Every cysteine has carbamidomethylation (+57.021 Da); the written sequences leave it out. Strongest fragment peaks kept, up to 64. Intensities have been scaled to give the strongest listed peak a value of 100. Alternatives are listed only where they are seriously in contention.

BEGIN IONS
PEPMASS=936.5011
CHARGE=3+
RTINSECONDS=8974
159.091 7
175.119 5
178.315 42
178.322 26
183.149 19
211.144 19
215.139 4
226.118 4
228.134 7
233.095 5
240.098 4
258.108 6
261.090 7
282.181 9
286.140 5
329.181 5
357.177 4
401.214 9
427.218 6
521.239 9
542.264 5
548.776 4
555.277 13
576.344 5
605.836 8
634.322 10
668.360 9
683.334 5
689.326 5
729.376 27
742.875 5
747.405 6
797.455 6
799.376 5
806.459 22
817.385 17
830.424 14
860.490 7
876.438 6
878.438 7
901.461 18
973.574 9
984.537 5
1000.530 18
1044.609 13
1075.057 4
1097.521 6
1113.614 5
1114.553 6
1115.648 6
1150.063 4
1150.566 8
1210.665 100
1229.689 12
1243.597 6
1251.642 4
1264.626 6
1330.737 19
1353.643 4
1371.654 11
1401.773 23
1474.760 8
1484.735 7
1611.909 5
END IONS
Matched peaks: y6 (729.376); y7 (830.424); y8 (901.461); y9 (1000.530); y10 (1113.614); y11 (1210.665); y11 2+ (605.836); b2 (228.134); b3 (329.181); b6 (689.326); b7 (817.385); b10 (1114.553); b11 (1243.597); b12 (1371.654); b13 (1484.735); b7-H2O (799.376); b10-NH3 (1097.521); b12-H2O (1353.643); internal VEQ (357.177); internal PTVE (427.218); internal PTVEQ (555.277); internal PTVEQL (668.360)
Best match: INTMTQQPTVEQLIPLVATPDQELK
Assignment confidence: very strong
Precursor mass error: +1.0 ppm
Cleavages seen: 14 of 24
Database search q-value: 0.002
Neutral mass: 2806.481 Da
Cleavage: one end was not made by the enzyme

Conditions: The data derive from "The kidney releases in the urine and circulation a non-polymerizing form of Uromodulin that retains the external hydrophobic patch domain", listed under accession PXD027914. Experimental condition: organism: Homo sapiens; method: Orbitrap Fusion Lumos, trypsin digest, EThcD. Digestion enzyme: trypsin. Tandem mass spectra were obtained by HCD.